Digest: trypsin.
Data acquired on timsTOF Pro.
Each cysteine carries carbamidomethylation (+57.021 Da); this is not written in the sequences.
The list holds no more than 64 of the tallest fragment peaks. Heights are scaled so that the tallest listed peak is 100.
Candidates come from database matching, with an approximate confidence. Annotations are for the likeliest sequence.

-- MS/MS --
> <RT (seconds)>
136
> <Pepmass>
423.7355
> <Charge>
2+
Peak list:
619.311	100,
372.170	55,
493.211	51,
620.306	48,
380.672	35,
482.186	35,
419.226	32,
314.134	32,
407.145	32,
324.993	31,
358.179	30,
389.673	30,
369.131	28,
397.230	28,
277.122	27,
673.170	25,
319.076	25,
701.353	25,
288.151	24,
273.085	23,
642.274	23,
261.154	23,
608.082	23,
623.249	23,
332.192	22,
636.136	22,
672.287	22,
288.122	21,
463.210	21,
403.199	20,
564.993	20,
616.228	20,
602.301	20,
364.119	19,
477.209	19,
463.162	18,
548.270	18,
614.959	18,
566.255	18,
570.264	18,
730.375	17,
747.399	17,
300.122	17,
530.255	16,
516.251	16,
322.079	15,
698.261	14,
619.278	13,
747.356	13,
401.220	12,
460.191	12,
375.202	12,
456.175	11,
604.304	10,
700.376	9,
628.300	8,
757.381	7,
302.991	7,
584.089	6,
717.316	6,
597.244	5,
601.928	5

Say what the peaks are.
261.154 [y2], 332.192 [y3], 419.226 [y4], 548.270 [y5], 619.311 [y6], 747.399 [y7], 700.376 [b7], 401.220 [y4-H2O], 530.255 [y5-H2O], 730.375 [y7-NH3]

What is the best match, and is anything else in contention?
VKAESANK (confident, 99%)

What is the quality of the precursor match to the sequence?
Theoretical m/z 423.7376; mass error -5.0 ppm.

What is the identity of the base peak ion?
The ion y6 accounts for m/z 619.311: the last 6 residues (AESANK), charge 1+.